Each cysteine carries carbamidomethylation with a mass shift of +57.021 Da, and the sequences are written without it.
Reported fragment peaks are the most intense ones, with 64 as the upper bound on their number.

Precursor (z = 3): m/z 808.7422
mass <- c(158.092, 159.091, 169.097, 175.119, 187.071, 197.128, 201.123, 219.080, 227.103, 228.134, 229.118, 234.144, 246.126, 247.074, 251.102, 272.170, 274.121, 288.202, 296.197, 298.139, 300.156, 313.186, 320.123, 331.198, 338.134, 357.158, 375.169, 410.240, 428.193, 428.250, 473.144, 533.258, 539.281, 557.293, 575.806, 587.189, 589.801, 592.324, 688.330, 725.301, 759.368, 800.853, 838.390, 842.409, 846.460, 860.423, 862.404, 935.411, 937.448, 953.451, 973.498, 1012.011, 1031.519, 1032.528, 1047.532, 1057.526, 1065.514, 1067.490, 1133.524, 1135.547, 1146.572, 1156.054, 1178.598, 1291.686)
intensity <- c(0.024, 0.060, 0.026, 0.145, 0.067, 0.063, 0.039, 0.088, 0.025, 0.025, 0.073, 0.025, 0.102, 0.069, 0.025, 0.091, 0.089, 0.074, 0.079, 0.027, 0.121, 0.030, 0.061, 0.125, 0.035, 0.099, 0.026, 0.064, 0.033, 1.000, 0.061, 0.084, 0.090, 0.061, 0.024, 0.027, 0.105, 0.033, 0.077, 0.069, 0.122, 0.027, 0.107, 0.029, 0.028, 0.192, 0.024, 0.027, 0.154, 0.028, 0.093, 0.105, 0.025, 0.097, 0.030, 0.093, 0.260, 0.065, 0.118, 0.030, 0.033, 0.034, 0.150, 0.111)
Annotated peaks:
| m/z | ion |
|---|---|
| 234.144 | y2 |
| 331.198 | y3 |
| 428.250 | y4 |
| 557.293 | y5 |
| 688.330 | y6 |
| 759.368 | y7 |
| 860.423 | y8 |
| 973.498 | y9 |
| 1133.524 | y10 |
| 247.074 | b2 |
| 725.301 | b6 |
| 838.390 | b7 |
| 937.448 | b8 |
| 1065.514 | b9 |
| 533.258 | b9++ |
| 1178.598 | b10 |
| 589.801 | b10++ |
| 1291.686 | b11 |
| 313.186 | y3-H2O |
| 410.240 | y4-H2O |
| 539.281 | y5-H2O |
| 842.409 | y8-H2O |
| 1031.519 | y18-NH3++ |
| 1146.572 | y20-NH3++ |
| 219.080 | a2 |
| 227.103 | int. EP |
| 228.134 | int. VQ |
| 246.126 | int. LC-CO |
| 274.121 | int. LC |
| 357.158 | int. CLT-H2O |
| 375.169 | int. CLT |
Potential peptides:
1. DMVQNHLVQLLCLTAMEPPSK - firm, 99%
Modifications: only the fixed ones; Calculated mass: 2423.2011 Da; Share of listed intensity explained: 67%; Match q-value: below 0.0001; Protein: Glucose-6-phosphate 1-dehydrogenase (zwf-2, Q5LP19); Residues: 235-255; Residues the ladder does not order: D1-M2, V3-H6, S20-K21

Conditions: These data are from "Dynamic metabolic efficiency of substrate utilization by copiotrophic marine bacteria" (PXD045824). The study's record names Alteromonas macleodii and Ruegeria pomeroyi DSS-3. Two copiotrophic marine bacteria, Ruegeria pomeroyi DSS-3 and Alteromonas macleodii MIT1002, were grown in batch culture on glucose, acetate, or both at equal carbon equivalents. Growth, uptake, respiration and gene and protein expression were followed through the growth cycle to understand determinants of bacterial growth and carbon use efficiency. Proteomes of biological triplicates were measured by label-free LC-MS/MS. Sample conditions: strain: DSS-3; material: cells; medium: acetate. The peptides come from proteins digested with trypsin. Acquisition was done on Orbitrap Fusion.